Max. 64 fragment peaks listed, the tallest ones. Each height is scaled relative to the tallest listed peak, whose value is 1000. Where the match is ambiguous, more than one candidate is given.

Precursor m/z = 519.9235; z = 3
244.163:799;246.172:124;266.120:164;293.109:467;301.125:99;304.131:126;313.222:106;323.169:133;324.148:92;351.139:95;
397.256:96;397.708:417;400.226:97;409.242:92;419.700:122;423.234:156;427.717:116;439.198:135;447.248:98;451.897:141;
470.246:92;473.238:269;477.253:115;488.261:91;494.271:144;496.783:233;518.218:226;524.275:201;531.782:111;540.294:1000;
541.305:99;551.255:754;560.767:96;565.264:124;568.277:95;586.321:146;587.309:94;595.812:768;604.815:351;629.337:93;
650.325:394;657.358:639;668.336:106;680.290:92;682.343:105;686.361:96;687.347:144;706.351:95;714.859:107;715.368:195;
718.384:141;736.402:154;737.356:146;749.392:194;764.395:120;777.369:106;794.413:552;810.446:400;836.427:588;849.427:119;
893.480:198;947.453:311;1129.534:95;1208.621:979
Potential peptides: {"EGYESVVHALNDPK": 0.99}
Theoretical neutral mass: 1556.7471 Da; Error: +1.0 ppm; Bond coverage: 11 of 13; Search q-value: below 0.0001; From protein: Phosphatidylinositol-3-phosphatase SAC1 (SAC1, P32368); Residues: 316-329; Measured neutral mass: 1556.749 Da; Residues the ladder does not order: N11-D12, P13-K14
Peak annotations:
244.163 → y2
473.238 → y4
586.321 → y5
657.358 → y6
794.413 → y7
397.708 → y7^2
893.480 → y8
447.248 → y8^2
496.783 → y9^2
540.294 → y10^2
1208.621 → y11
604.815 → y11^2
686.361 → y12^2
714.859 → y13^2
488.261 → y9-17^2
531.782 → y10-17^2
595.812 → y11-18^2
706.351 → y13-17^2
423.234 → internal SVVH

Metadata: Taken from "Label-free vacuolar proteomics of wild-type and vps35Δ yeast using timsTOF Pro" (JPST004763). The sample analysed here came from Saccharomyces cerevisiae. The sample: strain: BY4741; material: isolated vacuoles; genotype: wild type; time: stationary phase. The protein sample was treated with trypsin for digestion. The peptides were measured on timsTOF Pro.